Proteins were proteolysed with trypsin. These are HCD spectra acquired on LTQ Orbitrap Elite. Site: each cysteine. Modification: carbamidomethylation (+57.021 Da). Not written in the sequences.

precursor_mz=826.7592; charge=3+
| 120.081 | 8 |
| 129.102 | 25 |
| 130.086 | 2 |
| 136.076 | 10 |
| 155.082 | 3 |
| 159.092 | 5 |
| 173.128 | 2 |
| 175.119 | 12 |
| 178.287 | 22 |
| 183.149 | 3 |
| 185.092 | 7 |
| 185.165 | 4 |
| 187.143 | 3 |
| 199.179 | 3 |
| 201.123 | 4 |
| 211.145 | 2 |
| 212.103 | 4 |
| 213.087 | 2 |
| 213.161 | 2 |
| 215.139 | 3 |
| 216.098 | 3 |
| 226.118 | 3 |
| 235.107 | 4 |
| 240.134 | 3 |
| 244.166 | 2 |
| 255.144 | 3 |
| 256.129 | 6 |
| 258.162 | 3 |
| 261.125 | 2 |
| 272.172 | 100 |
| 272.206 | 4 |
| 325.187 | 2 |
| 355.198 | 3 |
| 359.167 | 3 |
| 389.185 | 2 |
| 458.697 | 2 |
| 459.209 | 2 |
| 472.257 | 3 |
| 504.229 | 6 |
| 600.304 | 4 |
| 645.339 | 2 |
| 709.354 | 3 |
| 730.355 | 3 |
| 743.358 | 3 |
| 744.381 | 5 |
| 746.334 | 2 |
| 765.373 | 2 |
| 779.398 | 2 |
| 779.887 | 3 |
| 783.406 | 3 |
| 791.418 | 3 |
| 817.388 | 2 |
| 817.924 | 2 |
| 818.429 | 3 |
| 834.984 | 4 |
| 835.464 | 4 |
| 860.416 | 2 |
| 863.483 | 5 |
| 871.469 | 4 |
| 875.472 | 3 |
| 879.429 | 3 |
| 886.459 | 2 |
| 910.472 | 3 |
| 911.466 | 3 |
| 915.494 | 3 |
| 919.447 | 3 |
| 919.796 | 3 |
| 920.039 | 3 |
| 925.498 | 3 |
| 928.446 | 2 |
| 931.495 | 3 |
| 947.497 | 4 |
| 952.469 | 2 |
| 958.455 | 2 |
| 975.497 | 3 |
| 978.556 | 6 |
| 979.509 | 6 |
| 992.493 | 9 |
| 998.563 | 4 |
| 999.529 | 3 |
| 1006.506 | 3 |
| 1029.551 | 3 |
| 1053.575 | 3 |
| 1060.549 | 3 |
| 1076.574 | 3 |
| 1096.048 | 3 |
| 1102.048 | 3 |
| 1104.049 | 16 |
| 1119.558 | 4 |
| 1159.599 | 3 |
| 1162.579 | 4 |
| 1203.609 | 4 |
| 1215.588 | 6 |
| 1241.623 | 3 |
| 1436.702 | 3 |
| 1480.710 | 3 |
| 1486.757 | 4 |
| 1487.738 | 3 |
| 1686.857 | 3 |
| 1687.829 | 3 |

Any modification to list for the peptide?
None.

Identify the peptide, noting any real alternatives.
KFMNPFNLPNLYQKLENDPR, 0.99

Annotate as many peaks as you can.
272.172 -> y2; 1104.049 -> b18 2+; 175.119 -> y1; 136.076 -> immonium Y; 992.493 -> b8; 120.081 -> immonium F; 185.092 -> DP-CO internal; 979.509 -> y16 2+; 504.229 -> b4-NH3; 212.103 -> NP internal; 600.304 -> b5-H2O; 1162.579 -> y9; 1203.609 -> b10; 1486.757 -> y12; 871.469 -> y7; 879.429 -> b7; 999.529 -> y8; 743.358 -> y6; 1102.048 -> y18 2+; 183.149 -> LP-CO internal; 255.144 -> y2-NH3; 791.418 -> y13-H2O 2+; 258.162 -> b2-H2O; 472.257 -> PFNL internal; 213.087 -> DP internal; 325.187 -> NLP internal; 211.145 -> LP internal; 765.373 -> b6

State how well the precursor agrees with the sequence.
Error +1.3 ppm vs. calculated m/z 826.7581.

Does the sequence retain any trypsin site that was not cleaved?
Cleavage was missed after K1 and K14, for a total of 2.